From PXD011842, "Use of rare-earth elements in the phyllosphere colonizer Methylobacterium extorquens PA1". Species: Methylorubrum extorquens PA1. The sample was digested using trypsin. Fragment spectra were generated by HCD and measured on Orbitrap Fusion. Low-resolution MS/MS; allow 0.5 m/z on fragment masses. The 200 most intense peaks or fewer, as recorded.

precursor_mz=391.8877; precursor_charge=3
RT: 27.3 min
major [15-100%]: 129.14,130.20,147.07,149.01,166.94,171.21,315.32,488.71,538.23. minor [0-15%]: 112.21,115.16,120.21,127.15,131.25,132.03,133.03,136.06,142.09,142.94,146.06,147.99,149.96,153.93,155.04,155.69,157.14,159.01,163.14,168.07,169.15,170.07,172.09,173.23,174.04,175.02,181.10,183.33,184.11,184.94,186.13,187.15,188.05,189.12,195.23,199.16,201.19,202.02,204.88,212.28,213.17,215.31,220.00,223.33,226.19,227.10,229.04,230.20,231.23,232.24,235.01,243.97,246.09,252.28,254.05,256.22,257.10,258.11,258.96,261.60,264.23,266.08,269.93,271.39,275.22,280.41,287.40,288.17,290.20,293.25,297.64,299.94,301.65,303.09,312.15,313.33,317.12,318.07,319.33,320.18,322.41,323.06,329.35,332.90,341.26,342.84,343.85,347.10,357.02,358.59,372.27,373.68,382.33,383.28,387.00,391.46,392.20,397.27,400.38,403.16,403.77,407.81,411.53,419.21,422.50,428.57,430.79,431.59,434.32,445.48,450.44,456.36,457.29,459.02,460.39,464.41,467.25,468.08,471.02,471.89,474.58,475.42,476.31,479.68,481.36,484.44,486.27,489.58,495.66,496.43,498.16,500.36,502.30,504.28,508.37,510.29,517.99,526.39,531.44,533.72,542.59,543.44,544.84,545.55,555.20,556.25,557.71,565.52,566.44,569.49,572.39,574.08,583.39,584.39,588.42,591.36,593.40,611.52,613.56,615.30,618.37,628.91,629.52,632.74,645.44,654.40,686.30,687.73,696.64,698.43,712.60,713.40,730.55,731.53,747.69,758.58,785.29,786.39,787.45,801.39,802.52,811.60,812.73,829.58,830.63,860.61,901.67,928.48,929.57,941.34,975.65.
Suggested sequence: VVDLDRETVK, 99%
Formula: C50H88N14O18
Calculated monoisotopic mass: 1172.6401 Da
Share of listed intensity explained: 20%
What each peak is: 129.14: y(1)-H2O; 130.20: y(1)-NH3; 147.07: y(1); 171.21: a(2); 174.04: y(3)^2; 199.16: b(2); 246.09: y(2); 476.31: y(4); 488.71: y(8)^2; 538.23: y(9)^2